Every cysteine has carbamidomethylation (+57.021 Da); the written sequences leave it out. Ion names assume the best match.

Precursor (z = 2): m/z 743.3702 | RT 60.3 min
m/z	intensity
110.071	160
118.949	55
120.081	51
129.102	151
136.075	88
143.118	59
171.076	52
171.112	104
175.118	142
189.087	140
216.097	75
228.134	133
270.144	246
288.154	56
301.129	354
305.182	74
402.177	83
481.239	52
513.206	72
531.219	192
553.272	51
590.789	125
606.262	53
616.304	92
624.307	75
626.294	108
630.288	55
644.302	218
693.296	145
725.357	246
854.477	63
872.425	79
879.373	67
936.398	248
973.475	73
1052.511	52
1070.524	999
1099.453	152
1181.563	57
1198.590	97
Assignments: y9 at 1070.524, b3-H2O at 270.144, y6 at 725.357, y1 at 175.118, b2 at 189.087, VQ internal at 228.134, y10-H2O++ at 590.789, y10 at 1198.590, immonium Y at 136.075, y7 at 872.425, SQ internal at 216.097, y5 at 624.307, y8 at 973.475, y10-NH3 at 1181.563, b3 at 288.154, b2-H2O at 171.076, y9-H2O at 1052.511, y4 at 553.272, immonium F at 120.081
Proposed peptide: TSVQPTFTASQYR, very strong
Precursor error: -0.1 ppm; Share of listed intensity explained: 53%; Bond coverage: 9 of 12; From protein: E3 ubiquitin-protein ligase UBR4 (Ubr4, A2AN08); Observed mass: 1484.726 Da

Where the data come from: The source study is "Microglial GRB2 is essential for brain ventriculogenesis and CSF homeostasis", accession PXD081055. Sample from Mus musculus. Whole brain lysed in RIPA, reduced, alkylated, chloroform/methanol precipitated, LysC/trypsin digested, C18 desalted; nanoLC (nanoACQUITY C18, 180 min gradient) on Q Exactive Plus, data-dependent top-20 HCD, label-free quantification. Sample details: material: whole brain; genotype: wild type (Grb2 fl/fl control). The peptides result from digestion with trypsin. Instrument and fragmentation method: Q Exactive Plus, HCD.